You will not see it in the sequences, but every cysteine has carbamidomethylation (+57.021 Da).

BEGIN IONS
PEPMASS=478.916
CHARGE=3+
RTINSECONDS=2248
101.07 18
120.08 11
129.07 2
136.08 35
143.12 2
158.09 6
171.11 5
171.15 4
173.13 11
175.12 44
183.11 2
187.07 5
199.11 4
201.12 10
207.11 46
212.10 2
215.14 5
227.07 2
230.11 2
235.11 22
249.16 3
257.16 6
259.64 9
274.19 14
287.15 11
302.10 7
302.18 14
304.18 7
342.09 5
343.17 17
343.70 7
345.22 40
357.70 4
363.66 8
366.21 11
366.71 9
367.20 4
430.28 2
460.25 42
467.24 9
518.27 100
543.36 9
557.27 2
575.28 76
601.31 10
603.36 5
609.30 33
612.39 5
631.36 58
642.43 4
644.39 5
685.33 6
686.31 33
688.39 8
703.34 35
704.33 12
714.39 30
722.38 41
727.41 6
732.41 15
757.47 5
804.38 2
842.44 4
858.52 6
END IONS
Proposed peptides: {"FRVDLTQDDAVR": "near certain, 99%"}
Formula: C61H99N19O21 | Calculated mass: 1433.7263 Da | Share of listed intensity explained: 64% | Bonds covered: 9 of 11 | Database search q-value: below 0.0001 | Protein: Proteasome subunit beta (prcB, Q0RLT7) | Taxon: Frankia alni | Residues the ladder does not order: F1-R2, V3-D4
Identified fragments: {"101.07": "imm Q", "120.08": "imm F", "143.12": "int AV-CO", "158.09": "y1-NH3", "171.11": "int AV", "175.12": "y1", "187.07": "int DA", "212.10": "int TQ-H2O", "215.14": "int LT", "230.11": "int TQ", "257.16": "y2-NH3", "259.64": "b4²⁺", "274.19": "y2", "287.15": "b2-NH3", "302.10": "int DDA", "304.18": "b2", "343.17": "y6-H2O²⁺", "345.22": "y3", "357.70": "b6-H2O²⁺", "366.71": "b6²⁺", "460.25": "y4", "518.27": "b4", "557.27": "y5-H2O", "575.28": "y5", "603.36": "a5", "631.36": "b5", "685.33": "y6-H2O", "686.31": "y6-NH3", "703.34": "y6", "714.39": "b6-H2O", "732.41": "b6", "804.38": "y7"}

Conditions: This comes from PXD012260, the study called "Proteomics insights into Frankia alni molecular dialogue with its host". Sample origin: Frankia alni ACN14a. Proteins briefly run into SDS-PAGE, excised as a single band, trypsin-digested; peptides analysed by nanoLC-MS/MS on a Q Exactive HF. The proteins were cleaved with trypsin.